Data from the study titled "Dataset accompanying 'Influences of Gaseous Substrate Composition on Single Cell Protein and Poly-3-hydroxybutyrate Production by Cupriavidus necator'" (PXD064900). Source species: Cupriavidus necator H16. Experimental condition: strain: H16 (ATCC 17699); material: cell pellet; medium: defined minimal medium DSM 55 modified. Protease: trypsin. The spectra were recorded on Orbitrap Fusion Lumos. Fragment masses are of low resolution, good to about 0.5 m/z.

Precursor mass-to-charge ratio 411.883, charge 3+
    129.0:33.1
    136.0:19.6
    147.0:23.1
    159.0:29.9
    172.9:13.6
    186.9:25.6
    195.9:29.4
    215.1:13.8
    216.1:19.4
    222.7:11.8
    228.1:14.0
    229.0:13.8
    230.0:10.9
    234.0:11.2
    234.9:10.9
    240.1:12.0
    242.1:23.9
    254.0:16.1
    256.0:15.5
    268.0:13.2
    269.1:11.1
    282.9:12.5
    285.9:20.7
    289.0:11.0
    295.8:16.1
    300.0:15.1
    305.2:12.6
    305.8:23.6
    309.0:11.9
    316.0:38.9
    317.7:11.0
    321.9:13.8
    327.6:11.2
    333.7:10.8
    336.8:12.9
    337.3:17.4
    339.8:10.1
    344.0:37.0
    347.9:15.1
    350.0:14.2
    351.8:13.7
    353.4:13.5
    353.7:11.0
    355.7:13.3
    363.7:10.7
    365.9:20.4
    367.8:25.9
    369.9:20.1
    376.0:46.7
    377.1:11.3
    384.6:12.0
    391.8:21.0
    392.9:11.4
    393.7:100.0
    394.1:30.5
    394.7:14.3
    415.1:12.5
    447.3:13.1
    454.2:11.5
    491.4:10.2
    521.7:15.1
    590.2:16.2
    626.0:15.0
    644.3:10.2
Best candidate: DAAEKEITAASK (confidence 0.90)
Mods: none; Backbone bonds with an ion: 6 of 11; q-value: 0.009; Protein match: DUF2059 domain-containing protein (H16_A0790, Q0KDI4); Organism: Cupriavidus necator
Assignments: 147.0 [y1], 234.0 [y2], 305.2 [y3], 376.0 [y4], 590.2 [y6], 295.8 [y6++], 186.9 [b2], 129.0 [y1-H2O], 159.0 [a2], 377.1 [y4 M+1]